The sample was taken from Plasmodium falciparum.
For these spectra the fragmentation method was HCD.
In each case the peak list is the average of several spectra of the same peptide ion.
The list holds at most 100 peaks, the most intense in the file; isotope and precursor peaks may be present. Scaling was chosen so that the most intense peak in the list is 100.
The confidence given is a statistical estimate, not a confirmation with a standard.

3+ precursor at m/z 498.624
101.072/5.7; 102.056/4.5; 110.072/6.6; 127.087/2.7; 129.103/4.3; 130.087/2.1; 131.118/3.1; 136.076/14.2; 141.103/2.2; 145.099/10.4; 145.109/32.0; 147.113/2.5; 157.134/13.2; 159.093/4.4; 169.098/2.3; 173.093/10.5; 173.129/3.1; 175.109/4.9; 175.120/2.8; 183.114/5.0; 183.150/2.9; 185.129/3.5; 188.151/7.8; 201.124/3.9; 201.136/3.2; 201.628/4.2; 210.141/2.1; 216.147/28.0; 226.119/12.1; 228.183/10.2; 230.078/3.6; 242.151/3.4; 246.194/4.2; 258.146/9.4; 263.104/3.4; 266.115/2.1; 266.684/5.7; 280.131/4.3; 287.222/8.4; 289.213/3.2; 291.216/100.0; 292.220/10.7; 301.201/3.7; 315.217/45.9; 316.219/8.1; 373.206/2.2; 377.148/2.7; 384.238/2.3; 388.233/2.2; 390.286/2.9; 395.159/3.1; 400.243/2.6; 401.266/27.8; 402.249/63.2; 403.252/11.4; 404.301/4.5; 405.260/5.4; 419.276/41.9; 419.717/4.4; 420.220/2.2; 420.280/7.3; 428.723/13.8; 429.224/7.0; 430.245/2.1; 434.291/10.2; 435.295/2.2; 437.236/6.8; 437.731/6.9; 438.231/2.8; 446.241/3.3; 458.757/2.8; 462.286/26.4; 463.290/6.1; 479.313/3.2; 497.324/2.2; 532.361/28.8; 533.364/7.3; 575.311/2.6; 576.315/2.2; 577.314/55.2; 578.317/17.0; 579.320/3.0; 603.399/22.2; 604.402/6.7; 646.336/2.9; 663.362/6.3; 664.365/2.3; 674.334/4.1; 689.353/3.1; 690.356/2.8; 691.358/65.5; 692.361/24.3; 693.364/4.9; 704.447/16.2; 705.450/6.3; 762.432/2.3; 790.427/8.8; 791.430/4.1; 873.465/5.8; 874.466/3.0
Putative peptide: [iTRAQ4plex]-AVFDNVTAIQK[iTRAQ4plex], 0.99
Modifications: an iTRAQ 4-plex tag on the N-terminus and an iTRAQ 4-plex tag on K11 | Calculated mass: 1492.8493 Da | Bonds covered: 10 of 10 | Protein match: Small ribosomal subunit protein eS12 (RPS12, O97249) | Residues: 17-27 | Order not fixed by the main ion series: none
Annotated peaks: 101.072: imm Q, 145.099: internal-TA-CO, 145.109: tag ion, 157.134: internal-AI-CO, 173.093: internal-TA, 173.129: internal-VT-CO, 183.114: internal-VT-H2O, 185.129: internal-AI, 188.151: a1, 201.124: internal-VT, 201.628: y2-NH3^2+, 210.141: y2^2+, 216.147: b1, 230.078: internal-DN, 242.151: internal-IQ, 263.104: internal-FD, 266.684: y3^2+, 287.222: a2, 291.216: y1, 292.220: y1 isotope, 315.217: b2, 316.219: b2 isotope, 377.148: internal-FDN, 401.266: y2-H2O, 419.276: y2, 420.280: y2 isotope, 434.291: a3, 435.295: a3 isotope, 462.286: b3, 463.290: b3 isotope, 532.361: y3, 533.364: y3 isotope, 577.314: b4, 578.317: b4 isotope, 579.320: b4 2nd isotope, 603.399: y4, 604.402: y4 isotope, 663.362: a5, 664.365: a5 isotope, 674.334: b5-NH3, 691.358: b5, 692.361: b5 isotope, 693.364: b5 2nd isotope, 704.447: y5, 705.450: y5 isotope, 762.432: a6, 790.427: b6, 791.430: b6 isotope, 873.465: b7-H2O, 874.466: b7-H2O isotope